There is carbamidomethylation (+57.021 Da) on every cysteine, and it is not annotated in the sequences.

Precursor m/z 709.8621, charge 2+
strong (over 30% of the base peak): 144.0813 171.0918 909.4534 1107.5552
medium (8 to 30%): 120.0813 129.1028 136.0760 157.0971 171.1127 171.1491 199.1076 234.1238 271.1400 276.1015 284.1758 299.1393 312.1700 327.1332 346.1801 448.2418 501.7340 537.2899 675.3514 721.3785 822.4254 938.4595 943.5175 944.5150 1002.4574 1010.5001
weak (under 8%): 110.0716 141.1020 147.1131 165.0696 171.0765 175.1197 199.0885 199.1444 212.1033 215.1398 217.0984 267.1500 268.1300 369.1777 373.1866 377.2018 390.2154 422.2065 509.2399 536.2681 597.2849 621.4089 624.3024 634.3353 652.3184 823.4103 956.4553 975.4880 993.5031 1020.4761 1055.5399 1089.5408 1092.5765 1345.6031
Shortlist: {"YYVT[+27.9949]VIDAPGHR": "40%"}
Measured neutral mass: 1417.710 Da
Fragment ions:
175.1197 y1
537.2899 y5
652.3184 y6
993.5031 y9
1092.5765 y10
327.1332 b2
1107.5552 b10
448.2418 y4-H2O
975.4880 y9-H2O
1089.5408 b10-H2O
299.1393 a2
110.0716 immonium H
136.0760 immonium Y

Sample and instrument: In terms of species, the sample is from Sordaria macrospora. Experimental condition: material: mycelium; medium: biomalt maize medium (BMM), liquid; time: 3 days growth; extract: anti-TagRFP-T pulldown, in-gel tryptic digest. The enzyme used for digestion was trypsin. Mass spectrometer used: Q Exactive HF. Peaks come from MaxQuant's processed lists, in which most multiply charged fragments are given as 1+.